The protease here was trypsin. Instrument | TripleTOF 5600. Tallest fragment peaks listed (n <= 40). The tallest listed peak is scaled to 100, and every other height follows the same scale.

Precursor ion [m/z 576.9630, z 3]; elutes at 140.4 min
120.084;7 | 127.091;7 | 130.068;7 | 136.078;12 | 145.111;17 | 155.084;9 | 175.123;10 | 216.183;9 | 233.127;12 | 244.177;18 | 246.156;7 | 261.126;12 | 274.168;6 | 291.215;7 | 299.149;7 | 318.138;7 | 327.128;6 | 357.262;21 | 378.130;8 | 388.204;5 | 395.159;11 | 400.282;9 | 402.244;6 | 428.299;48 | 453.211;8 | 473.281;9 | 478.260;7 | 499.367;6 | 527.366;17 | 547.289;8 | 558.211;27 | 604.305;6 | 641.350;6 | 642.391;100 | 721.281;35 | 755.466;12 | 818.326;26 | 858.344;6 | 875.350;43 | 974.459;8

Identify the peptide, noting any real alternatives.
  [iTRAQ4plex]-VLAVDLVGPYYC[Methylthio]AR: very high

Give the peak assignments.
136.08 imm. Y, 216.18 a1, 244.18 b1, 246.16 y2, 357.26 b2, 378.13 y3-NH3, 395.16 y3, 428.30 b3, 527.37 b4, 558.21 y4, 642.39 b5, 721.28 y5, 755.47 b6, 818.33 y6, 875.35 y7